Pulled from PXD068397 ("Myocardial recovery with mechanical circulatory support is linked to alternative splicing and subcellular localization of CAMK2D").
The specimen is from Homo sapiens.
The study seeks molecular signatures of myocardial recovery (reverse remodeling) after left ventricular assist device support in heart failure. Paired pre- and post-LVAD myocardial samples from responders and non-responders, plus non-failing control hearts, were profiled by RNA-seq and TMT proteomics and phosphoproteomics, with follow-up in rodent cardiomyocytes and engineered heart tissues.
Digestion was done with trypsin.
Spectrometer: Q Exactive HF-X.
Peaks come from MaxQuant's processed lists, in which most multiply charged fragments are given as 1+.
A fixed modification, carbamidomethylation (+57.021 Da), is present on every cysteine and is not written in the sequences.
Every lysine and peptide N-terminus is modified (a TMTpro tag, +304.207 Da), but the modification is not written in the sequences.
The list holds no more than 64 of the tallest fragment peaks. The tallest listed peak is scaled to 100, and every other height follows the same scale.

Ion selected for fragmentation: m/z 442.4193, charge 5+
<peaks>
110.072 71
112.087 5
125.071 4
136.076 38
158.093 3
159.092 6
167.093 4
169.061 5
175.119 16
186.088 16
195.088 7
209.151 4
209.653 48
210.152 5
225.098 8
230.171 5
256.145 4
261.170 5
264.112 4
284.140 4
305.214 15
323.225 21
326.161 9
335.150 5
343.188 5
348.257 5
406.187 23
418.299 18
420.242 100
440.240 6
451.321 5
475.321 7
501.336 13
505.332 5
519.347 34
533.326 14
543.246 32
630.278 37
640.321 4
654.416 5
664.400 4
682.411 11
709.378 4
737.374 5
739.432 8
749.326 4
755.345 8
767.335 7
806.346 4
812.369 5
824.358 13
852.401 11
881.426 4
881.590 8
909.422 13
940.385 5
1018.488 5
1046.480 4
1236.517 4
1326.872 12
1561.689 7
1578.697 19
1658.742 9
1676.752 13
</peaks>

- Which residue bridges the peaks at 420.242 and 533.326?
  The gap is 113.084, which matches leucine or isoleucine (L/I), residue mass 113.084.

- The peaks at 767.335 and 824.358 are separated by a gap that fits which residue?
  Peak-to-peak difference 57.023; matches glycine (G), residue mass 57.021.

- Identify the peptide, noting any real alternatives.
  - DLPWRPAEDGHSHACR [firm]

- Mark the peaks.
  110.072 (imm(H)), 112.087 (imm(R-NH3)), 158.093 (y1-NH3+), 159.092 (imm(W)), 167.093 (int. GH-CO), 175.119 (y1+), 195.088 (int. GH), 225.098 (int. HS), 256.145 (int. PW-CO), 284.140 (int. PW), 305.214 (whole tag), 335.150 (y2+), 343.188 (int. WR), 406.187 (y3+), 420.242 (b1+), 440.240 (int. PWR), 505.332 (a2+), 533.326 (b2+), 543.246 (y4+), 630.278 (y5+), 737.374 (int. PWRPAE), 749.326 (y6-H2O+), 767.335 (y6+), 806.346 (y7-H2O+), 824.358 (y7+), 1236.517 (y11+), 1578.697 (y13+)